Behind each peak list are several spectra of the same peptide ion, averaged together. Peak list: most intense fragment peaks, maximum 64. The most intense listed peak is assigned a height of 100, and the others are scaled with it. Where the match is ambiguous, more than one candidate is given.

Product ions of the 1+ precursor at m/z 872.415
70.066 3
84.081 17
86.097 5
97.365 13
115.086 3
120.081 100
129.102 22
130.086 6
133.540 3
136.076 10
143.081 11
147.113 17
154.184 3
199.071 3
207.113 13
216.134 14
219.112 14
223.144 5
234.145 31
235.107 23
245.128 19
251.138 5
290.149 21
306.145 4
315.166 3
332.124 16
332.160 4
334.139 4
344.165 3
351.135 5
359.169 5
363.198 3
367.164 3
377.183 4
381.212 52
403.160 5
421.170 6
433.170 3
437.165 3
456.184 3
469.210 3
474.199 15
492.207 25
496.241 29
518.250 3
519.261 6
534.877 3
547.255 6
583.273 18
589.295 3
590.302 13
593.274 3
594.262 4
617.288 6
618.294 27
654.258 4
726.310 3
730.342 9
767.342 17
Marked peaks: y(1) 147.113, y(2) 234.145, y(3) 381.212, y(4) 496.241, y(5) 583.273, y(6) 730.342, b(2) 143.081, b(3) 290.149, b(4) 377.183, b(5) 492.207, b(7) 726.310, y(1)-H2O 129.102, y(2)-H2O 216.134, y(3)-H2O 363.198, b(4)-H2O 359.169, b(5)-H2O 474.199, a(2) 115.086, FS-CO internal 207.113, AF internal 219.112, FS internal 235.107, AFS internal 306.145, AFSD internal 421.170, SDFS internal 437.165, Imm-K-NH3 84.081, Imm-F 120.081
Call: AAFSDFSK
Reliability: 99%
Modified residues: none; Share of listed intensity explained: 68%; Source protein: Outer membrane protein assembly factor BamD (bamD, P0AC02); Protein positions: 142-149; Taxon: Escherichia coli; Stretches of unproven order: none

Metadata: The origin of the sample is Escherichia coli. Note that fragmentation was by HCD.